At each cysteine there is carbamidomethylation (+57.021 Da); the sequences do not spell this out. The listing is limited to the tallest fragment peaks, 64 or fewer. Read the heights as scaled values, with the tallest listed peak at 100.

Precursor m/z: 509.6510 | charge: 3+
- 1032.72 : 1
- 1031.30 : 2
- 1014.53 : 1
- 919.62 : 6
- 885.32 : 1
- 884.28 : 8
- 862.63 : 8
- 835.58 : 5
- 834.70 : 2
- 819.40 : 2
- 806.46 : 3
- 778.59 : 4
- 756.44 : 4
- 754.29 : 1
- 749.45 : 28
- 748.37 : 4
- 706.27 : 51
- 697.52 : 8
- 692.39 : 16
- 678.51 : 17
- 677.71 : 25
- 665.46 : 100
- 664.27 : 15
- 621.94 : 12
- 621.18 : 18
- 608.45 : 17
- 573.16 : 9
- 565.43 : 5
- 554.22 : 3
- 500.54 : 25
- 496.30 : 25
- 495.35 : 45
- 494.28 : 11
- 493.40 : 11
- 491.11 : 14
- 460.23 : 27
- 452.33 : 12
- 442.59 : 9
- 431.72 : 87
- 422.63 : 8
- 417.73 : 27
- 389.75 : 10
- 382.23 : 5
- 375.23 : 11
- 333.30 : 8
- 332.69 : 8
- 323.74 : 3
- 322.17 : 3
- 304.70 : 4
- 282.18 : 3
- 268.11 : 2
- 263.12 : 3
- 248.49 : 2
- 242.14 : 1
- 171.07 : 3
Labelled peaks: 304.70 -> y5^2, 333.30 -> y6^2, 375.23 -> b7^2, 382.23 -> y3, 389.75 -> y7^2, 431.72 -> b8^2, 460.23 -> b9^2, 495.35 -> y4, 608.45 -> y5, 665.46 -> y6, 692.39 -> b6, 749.45 -> b7, 778.59 -> y7, 835.58 -> y8, 862.63 -> b8, 919.62 -> b9, 1032.72 -> b10
Rank 1: IDR[Label:13C(6)15N(4)]PSIGIGLINLK[Label:13C(6)15N(2)]
Confidence: firm, 99%
PTMs: a heavy SILAC label on R3 and a heavy SILAC label on K14; Theoretical neutral mass: 1525.9311 Da; Mass error: +0.1 ppm; Share of listed intensity explained: 52%; Bonds covered: 6 of 13; Source protein: Serine protease HtrA-like (NWMN_1621, A0A0H3K902); Position in protein: 304-317; Species: Staphylococcus aureus; Measured neutral mass: 1525.931 Da

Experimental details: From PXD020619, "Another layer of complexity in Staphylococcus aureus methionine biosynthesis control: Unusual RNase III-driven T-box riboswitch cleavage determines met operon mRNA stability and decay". Organism(s): Staphylococcus aureus subsp. aureus str. Newman. Conditions of this sample: strain: Newman; material: cells; medium: chemically defined medium without methionine; treatment: methionine addition after methionine deprivation; dose: 10 mM methionine. The protease here was trypsin. MS2 resolution: low (0.5 m/z tolerance).